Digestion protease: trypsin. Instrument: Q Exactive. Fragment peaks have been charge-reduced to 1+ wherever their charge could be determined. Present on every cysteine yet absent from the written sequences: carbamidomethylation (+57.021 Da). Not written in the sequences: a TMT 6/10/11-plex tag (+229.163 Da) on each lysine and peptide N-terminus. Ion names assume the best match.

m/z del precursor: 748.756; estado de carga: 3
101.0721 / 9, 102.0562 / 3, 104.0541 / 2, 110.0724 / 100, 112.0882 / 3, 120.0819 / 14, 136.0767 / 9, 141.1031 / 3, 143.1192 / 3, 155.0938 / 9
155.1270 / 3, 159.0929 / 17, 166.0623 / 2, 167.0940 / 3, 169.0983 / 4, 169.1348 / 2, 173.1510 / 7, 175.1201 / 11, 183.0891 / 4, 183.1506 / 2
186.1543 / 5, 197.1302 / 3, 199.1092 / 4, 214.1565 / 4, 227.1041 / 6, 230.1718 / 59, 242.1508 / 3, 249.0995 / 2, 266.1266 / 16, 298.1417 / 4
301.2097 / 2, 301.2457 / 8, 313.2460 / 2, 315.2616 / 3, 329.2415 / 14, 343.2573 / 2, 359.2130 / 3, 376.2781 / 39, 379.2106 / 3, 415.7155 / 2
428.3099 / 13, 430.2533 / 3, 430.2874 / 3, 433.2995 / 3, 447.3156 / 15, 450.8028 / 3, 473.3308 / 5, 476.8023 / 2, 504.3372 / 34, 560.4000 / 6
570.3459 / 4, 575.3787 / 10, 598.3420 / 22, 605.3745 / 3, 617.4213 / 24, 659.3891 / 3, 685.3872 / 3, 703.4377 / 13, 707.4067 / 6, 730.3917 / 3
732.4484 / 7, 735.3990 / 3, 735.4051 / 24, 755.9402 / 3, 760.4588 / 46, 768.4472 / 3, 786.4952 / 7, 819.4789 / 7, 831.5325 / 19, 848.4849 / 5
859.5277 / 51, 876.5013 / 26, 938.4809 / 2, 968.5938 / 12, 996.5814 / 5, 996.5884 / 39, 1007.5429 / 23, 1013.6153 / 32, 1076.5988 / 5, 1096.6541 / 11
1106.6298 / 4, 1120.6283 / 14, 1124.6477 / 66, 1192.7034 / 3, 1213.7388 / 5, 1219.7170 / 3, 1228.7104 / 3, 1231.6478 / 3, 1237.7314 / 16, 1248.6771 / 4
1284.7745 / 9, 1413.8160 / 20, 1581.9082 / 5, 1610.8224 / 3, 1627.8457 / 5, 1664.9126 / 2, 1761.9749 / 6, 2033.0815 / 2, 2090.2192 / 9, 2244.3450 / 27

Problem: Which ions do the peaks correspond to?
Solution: 101.0721 = Q immonium | 104.0541 = M immonium | 110.0724 = H immonium | 120.0819 = F immonium | 214.1565 = internal QL-CO | 230.1718 = cleaved tag | 242.1508 = internal QL | 266.1266 = internal HQ | 301.2457 = a(1) | 329.2415 = b(1) | 376.2781 = y(1) | 379.2106 = internal HQL | 428.3099 = b(2) | 430.2874 = y(2)-NH3 | 447.3156 = y(2) | 504.3372 = y(3) | 575.3787 = b(3) | 617.4213 = y(4) | 703.4377 = b(4) | 732.4484 = y(5) | 760.4588 = b(5) | 819.4789 = y(6) | 831.5325 = a(6) | 859.5277 = b(6) | 876.5013 = y(7) | 968.5938 = a(7) | 996.5814 = b(7) | 1007.5429 = y(8) | 1096.6541 = a(8) | 1106.6298 = b(8)-H2O | 1120.6283 = y(9) | 1124.6477 = b(8) | 1219.7170 = b(9)-H2O | 1237.7314 = b(9) | 1248.6771 = y(10) | 1610.8224 = b(13)-NH3 | 1627.8457 = b(13)

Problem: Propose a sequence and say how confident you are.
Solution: VVFQGVHQLMGSDIGAK (very strong, 99%)

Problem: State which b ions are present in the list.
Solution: b1, b2, b3, b4, b5, b6, b7, b8, b9 and b13.

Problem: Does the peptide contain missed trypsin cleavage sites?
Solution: It has none.